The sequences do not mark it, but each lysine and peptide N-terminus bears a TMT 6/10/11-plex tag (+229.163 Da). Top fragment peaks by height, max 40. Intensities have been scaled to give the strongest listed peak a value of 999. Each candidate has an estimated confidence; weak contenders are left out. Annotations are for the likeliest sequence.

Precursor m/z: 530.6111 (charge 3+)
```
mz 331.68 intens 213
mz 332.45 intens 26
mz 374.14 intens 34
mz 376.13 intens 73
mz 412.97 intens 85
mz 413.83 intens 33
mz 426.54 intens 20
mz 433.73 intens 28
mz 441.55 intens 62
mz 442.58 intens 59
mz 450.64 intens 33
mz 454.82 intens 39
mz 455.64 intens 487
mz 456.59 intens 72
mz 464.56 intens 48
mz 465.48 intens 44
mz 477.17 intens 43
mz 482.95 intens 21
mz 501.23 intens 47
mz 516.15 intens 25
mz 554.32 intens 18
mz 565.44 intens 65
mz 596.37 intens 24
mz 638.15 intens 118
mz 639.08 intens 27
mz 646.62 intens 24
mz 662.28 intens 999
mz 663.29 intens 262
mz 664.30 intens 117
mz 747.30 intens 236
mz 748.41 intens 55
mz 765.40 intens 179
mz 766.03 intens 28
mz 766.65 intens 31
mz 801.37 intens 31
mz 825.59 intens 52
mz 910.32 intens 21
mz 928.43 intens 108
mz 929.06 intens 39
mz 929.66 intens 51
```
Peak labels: 662.28 (y5+); 331.68 (y5++); 412.97 (y6++ +Y); 501.23 (b3+ +GTL); 765.40 (b5+ +YT); 928.43 (b6+ +Y); 747.30 (b5-H2O+); 455.64 (b6-H2O++); 663.29 (y5+ M+1); 748.41 (b5-H2O+ M+1)
Possible peptides: {"GTLYTYPENFR": "firm"}
Mods: only the fixed ones | Chemical formula: C71[13C]4H109N16[15N]O21 | Calculated monoisotopic mass: 1588.8088 Da | Precursor error: +1.6 ppm | Matched intensity: 67% | Bond coverage: 3 of 10 | Neutral mass: 1588.811 Da | Residues whose order the peaks leave open: G1-L3, Y4-T5, P7-R11

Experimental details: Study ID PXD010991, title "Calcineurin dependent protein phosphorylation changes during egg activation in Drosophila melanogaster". Organism(s): Drosophila melanogaster. 500-600 oocytes or eggs homogenized, alkylated, acetone-precipitated, trypsin digested, TMT10plex labelled, pooled; high-pH reversed-phase fractionation or TiO2 phosphopeptide enrichment; nanoLC C18 on Orbitrap Fusion, HCD MS2 (global) or MSA SPS-MS3 / neutral-loss-triggered MS3 (phospho). Recorded for this sample: material: mature oocytes and activated unfertilized eggs (mixed in TMT set); extract: global proteome (high-pH reversed-phase fractions combined); mixed conditions: control and calcineurin-perturbed germline, oocyte and activated egg. Digested with trypsin. Measured on Orbitrap Fusion. Fragment masses are of low resolution, good to about 0.5 m/z.